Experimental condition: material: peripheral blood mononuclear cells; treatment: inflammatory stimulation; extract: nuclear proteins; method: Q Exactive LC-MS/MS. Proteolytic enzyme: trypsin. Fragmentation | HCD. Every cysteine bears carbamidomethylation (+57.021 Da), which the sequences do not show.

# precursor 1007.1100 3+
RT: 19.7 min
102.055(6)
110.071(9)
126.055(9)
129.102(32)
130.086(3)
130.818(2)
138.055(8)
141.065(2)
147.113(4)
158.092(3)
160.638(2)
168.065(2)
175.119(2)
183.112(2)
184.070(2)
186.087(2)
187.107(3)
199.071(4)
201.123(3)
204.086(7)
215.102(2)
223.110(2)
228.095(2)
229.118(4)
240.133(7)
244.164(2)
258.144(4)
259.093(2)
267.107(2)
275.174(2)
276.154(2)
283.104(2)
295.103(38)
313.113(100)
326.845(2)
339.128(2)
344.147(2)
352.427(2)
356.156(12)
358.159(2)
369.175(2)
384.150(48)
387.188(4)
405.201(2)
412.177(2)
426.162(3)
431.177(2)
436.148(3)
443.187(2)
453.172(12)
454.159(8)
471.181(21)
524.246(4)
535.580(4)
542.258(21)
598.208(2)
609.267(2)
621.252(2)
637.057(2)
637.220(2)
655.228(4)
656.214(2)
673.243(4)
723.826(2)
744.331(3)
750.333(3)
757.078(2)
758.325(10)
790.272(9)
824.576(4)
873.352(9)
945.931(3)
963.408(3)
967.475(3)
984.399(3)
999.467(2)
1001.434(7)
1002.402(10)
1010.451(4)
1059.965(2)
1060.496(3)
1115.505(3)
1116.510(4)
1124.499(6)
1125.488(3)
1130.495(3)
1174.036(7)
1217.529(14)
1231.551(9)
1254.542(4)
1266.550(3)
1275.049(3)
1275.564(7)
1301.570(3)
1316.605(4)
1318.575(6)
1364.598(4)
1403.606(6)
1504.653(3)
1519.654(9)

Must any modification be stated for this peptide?
Yes, it bears cyclisation to pyroglutamate on the N-terminus.

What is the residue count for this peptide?
27 residues in total.

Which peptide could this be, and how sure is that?
(pyro)-QSNASSDVEVEEKETSVSKEDTDHEEK
Assignment confidence: very high, 99%

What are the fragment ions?
imm(E) 102.06; imm(H) 110.07; y1-H2O 129.10; y1-NH3 130.09; y1 147.11; int. NA-CO 158.09; int. NA 186.09; int. SV 187.11; b2 199.07; int. VE-CO 201.12; int. DV 215.10; int. VE 229.12; y2-H2O 258.14; int. EE 259.09; int. HE 267.11; y2 276.15; b3-H2O 295.10; b3 313.11; int. DVE 344.15; a4 356.16; int. EVE 358.16; b4 384.15; y3-H2O 387.19; y3 405.20; int. SDVE 431.18; a5 443.19; b5-H2O 453.17; b5-NH3 454.16; b5 471.18; y4-H2O 524.25; y4 542.26; y10^2 609.27; b7-H2O 655.23; b7-NH3 656.21; b7 673.24; y13-NH3^2 744.33; y6 758.33; y7 873.35; y16^2 945.93; y8-H2O 984.40; p-NH3^3 1001.43; y8 1002.40; y17^2 1010.45; y19-H2O^2 1115.51; y19^2 1124.50; y9 1130.50; y20^2 1174.04; y10 1217.53; y21^2 1231.55; y22-NH3^2 1266.55; y22^2 1275.05; y11 1316.61; y23^2 1318.58; y12 1403.61; y13 1504.65

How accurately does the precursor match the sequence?
With a calculated m/z of 1007.1093, the error comes to +0.7 ppm.

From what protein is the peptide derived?
PC4 and SFRS1-interacting protein (PSIP1, O75475), residues 101 to 127.

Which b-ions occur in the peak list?
b2, b3, b4, b5 and b7.